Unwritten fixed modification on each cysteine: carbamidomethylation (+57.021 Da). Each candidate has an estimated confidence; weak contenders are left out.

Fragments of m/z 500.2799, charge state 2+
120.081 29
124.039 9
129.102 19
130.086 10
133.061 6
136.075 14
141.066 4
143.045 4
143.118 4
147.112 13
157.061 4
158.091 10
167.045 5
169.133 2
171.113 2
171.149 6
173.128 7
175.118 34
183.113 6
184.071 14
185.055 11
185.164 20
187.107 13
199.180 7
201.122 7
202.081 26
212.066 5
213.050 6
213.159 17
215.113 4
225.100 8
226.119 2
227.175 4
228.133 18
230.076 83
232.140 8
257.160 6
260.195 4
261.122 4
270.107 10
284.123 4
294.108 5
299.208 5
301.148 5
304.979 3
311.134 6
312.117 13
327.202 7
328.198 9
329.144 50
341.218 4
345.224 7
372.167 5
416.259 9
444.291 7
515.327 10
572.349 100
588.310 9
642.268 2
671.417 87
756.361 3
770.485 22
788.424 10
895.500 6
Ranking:
1. NDVVGAVIGR (99%)
PTMs: none | Calculated mass: 998.5509 Da | Error: -5.6 ppm | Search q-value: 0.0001 | Source protein: RNA helicase (Ddx43, D3Z6P9) | Taxon: Mus musculus
What each peak is: 143.12 (int AV-CO), 158.09 (y1-NH3), 171.11 (int AV), 175.12 (y1), 185.16 (int VI-CO), 202.08 (a2), 212.07 (b2-H2O), 213.05 (b2-NH3), 213.16 (int VI), 215.11 (y2-NH3), 228.13 (int VGA), 230.08 (b2), 232.14 (y2), 301.15 (a3), 311.13 (b3-H2O), 312.12 (b3-NH3), 327.20 (int VVGA), 328.20 (y3-NH3), 329.14 (b3), 341.22 (int GAVI), 345.22 (y3), 444.29 (y4), 515.33 (y5), 572.35 (y6), 671.42 (y7), 770.49 (y8)

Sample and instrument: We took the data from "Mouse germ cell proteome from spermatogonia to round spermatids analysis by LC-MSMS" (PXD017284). Material from Mus musculus was analysed. Recorded for this sample: material: male germ cells; fraction: fraction 3. The proteins underwent trypsin digestion. Instrument = Q Exactive HF; fragmentation = HCD.